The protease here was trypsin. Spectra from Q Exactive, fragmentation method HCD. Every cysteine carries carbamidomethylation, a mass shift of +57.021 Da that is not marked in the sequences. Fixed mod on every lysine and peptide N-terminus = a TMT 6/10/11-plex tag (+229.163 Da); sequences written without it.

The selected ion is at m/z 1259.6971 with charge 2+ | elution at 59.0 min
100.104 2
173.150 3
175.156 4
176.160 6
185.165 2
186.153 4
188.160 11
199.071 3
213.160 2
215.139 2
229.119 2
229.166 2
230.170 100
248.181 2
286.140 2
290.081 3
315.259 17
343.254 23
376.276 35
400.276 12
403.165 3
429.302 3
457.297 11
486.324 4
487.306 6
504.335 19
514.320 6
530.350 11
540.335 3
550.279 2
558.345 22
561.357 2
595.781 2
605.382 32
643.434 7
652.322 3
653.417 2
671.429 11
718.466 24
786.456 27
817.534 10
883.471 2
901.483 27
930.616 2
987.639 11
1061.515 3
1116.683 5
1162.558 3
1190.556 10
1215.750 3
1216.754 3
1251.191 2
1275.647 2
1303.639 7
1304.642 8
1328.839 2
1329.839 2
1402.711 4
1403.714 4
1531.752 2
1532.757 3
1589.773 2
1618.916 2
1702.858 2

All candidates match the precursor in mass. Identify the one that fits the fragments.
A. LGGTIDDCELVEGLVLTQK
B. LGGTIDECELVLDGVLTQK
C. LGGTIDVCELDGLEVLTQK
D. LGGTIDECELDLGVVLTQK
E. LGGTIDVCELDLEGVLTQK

A, LGGTIDDCELVEGLVLTQK. The b and y ions that match come to 22 for A, 11 for B, 13 for C, 11 for D and 13 for E.

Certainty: 0.99
Interpreted peaks: {"185.165": "internal-LV-CO", "213.160": "internal-LV", "215.139": "internal-TI", "229.119": "internal-ID", "230.170": "cleaved tag", "286.140": "internal-VEG", "290.081": "internal-CE", "315.259": "a1", "343.254": "b1", "376.276": "y1", "400.276": "b2", "403.165": "internal-CEL", "429.302": "a3", "457.297": "b3", "486.324": "y2-H2O", "487.306": "y2-NH3", "504.335": "y2", "530.350": "a4", "540.335": "b4-H2O", "558.345": "b4", "605.382": "y3", "643.434": "a5", "653.417": "b5-H2O", "671.429": "b5", "718.466": "y4", "786.456": "b6", "817.534": "y5", "883.471": "b7-H2O", "901.483": "b7", "930.616": "y6", "987.639": "y7", "1061.515": "b8", "1116.683": "y8", "1162.558": "a9", "1190.556": "b9", "1215.750": "y9", "1216.754": "y9 iso1", "1251.191": "prec-NH3(2+)", "1275.647": "a10", "1303.639": "b10", "1304.642": "b10 iso1", "1328.839": "y10", "1329.839": "y10 iso1", "1402.711": "b11", "1403.714": "b11 iso1", "1531.752": "b12", "1532.757": "b12 iso1"}